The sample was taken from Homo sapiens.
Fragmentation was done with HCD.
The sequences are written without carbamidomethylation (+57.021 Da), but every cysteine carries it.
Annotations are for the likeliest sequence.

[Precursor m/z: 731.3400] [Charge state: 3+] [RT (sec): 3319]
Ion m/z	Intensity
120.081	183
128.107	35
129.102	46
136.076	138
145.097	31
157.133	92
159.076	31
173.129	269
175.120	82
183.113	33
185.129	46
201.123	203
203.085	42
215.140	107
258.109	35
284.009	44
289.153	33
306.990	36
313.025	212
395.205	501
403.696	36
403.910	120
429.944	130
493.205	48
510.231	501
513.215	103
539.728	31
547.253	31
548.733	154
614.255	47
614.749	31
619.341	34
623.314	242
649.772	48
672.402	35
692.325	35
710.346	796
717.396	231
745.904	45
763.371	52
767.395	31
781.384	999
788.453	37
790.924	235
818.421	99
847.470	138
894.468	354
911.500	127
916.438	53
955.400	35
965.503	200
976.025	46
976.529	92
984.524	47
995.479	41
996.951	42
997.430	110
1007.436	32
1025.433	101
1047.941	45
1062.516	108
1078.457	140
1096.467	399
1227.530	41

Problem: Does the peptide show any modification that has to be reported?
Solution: Affirmative: deamidation on N17.

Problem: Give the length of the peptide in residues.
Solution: The peptide is 20 residues long.

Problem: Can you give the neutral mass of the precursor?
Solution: First m/z − 1.00728, then × 3: 2190.998 Da.

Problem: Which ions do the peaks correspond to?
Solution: y1 +R = 175.120, y3 +GY = 395.205, y4 +N(+0.98) = 510.231, y5 +L = 623.314, y6 +S = 710.346, y7 +A = 781.384, y8 +I = 894.468, y9 +A = 965.503, b2 +VT = 201.123, b5 +MTN = 547.253, b9 = 1025.433, b10 +A = 1096.467, y4-NH3 = 493.205, y7-H2O = 763.371, b2-H2O = 183.113, b10-H2O = 1078.457, a2 = 173.129, a9 = 997.430, internal AI-CO = 157.133, internal AS = 159.076, internal AI = 185.129, internal AM = 203.085, Imm-Y = 136.076

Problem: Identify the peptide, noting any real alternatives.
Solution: VTMTNYDEAAMAIASLN(+0.98)GYR, confident, 99%

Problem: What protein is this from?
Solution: ELAV-like protein 4 (ELAVL4, P26378), residues 348 to 367 (shared; other genes: 2).

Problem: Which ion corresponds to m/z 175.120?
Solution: m/z 175.120 is identified as y1, representing the last residue (R), charge 1+.

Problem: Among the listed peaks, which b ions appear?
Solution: b2, b5, b9 and b10.

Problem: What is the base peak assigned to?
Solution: The signal at m/z 781.384 is annotated y7: the last 7 residues (ASLNGYR), charge 1+.